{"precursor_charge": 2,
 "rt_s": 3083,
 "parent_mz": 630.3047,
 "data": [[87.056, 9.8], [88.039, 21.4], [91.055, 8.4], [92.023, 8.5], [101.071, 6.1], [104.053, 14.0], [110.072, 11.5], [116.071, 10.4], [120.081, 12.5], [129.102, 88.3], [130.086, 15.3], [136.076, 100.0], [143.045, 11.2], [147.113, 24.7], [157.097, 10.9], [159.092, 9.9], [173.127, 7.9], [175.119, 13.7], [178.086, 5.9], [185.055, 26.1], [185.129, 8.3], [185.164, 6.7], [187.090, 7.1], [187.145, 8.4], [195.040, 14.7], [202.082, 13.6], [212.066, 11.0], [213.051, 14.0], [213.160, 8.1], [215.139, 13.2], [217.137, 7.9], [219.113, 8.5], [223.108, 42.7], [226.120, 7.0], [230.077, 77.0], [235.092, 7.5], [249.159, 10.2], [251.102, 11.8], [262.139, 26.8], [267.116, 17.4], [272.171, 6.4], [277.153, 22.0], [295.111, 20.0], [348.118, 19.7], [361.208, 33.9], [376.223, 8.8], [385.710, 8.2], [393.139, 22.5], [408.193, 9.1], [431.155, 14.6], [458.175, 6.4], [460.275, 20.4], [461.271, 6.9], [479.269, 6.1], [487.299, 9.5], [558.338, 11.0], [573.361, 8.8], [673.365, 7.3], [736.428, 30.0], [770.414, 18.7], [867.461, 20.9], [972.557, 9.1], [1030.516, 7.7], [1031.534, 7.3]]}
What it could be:
* DNYMYLVVDK | 0.99
Matched intensity: 62%; Cleavages seen: 8 of 9; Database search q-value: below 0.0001; Neutral mass: 1258.595 Da; Order not fixed by the main ion series: D1-N2
Ions assigned: 136.076 -> immonium Y | 129.102 -> y1-H2O+ | 230.077 -> b2+ | 361.208 -> y3+ | 736.428 -> y6+ | 262.139 -> y2+ | 147.113 -> y1+ | 393.139 -> b3+ | 277.153 -> internal YL | 88.039 -> a1+ | 867.461 -> y7+ | 460.275 -> y4+ | 295.111 -> internal YM | 267.116 -> internal YM-CO | 130.086 -> y1-NH3+ | 213.051 -> b2-NH3+ | 104.053 -> immonium M | 202.082 -> a2+ | 212.066 -> b2-H2O+ | 249.159 -> internal YL-CO | 87.056 -> immonium N | 408.193 -> internal MYL | 573.361 -> y5+ | 376.223 -> internal YLV | 213.160 -> internal LV | 1030.516 -> y8+ | 185.164 -> internal LV-CO | 458.175 -> internal YMY

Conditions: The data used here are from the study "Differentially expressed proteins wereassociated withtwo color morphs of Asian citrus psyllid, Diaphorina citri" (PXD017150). The sample under study is from Diaphorina citri. Proteolysis was carried out with trypsin. MS used: Q Exactive.